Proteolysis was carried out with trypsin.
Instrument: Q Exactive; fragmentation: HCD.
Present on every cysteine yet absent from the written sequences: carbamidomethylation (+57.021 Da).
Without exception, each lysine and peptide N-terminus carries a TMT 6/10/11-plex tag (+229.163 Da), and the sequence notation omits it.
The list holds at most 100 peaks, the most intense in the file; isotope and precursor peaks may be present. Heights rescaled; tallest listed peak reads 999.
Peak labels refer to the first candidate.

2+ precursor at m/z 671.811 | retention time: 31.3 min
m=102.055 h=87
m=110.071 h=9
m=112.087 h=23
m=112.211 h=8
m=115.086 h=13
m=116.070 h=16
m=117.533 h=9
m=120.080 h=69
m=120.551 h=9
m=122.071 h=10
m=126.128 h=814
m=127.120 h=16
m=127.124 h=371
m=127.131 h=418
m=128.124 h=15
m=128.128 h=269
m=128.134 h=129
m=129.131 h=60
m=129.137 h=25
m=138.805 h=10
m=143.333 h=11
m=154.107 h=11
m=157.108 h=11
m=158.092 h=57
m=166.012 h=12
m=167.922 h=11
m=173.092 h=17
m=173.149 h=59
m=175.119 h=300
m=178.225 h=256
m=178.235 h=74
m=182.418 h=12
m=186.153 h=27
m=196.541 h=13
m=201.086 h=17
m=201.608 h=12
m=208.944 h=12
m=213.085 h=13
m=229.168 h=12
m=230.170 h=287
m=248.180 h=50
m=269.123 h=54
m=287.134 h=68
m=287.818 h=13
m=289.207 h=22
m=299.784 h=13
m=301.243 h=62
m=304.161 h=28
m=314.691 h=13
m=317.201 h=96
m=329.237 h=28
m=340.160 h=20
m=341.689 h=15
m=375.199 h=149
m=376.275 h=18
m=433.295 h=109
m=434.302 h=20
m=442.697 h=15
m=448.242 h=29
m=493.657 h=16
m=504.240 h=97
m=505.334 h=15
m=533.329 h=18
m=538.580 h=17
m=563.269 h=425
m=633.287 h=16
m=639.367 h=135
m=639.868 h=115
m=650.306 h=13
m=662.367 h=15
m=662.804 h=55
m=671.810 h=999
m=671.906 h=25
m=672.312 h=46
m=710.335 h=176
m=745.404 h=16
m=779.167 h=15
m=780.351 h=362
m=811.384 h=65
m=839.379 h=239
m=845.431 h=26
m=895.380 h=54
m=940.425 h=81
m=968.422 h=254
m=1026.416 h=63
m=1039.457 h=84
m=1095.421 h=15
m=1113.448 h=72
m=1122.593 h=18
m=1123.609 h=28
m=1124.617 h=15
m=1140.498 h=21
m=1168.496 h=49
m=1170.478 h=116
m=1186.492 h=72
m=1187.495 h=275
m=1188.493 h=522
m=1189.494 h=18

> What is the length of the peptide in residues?
Residues: 9.

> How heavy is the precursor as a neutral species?
1341.607 Da, calculated as (m/z − 1.00728) × 2.

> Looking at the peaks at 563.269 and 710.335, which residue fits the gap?
A residue mass of 147.068, that of phenylalanine (F), matches the observed gap of 147.066.

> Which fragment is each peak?
175.119 y1 +R, 304.161 y2 +E, 375.199 y3 +A, 504.240 y4 +E, 633.287 y5 +E, 780.351 y6 +F, 895.380 y7 +D, 1026.416 y8 +M, 317.201 b1 +S, 448.242 b2 +M, 563.269 b3 +D, 710.335 b4 +F, 839.379 b5 +E, 968.422 b6 +E, 1039.457 b7 +A, 1168.496 b8 +E, 157.108 y1-H2O, 158.092 y1-NH3, 287.134 y2-NH3, 289.207 a1, 811.384 a5, 940.425 a6, 662.804 precursor-H2O^2+, 671.810 precursor^2+, 173.092 internal-EA-CO, 201.086 internal-EA, 102.055 imm. E, 112.087 imm. R-NH3, 120.080 imm. F, 230.170 tag ion, 126.128 reporter, 127.120 reporter, 127.124 reporter, 127.131 reporter, 128.124 reporter, 128.128 reporter, 128.134 reporter, 129.131 reporter, 129.137 reporter, 672.312 precursor^2+ iso1

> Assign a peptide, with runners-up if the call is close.
SMDFEEAER (confidence 99%)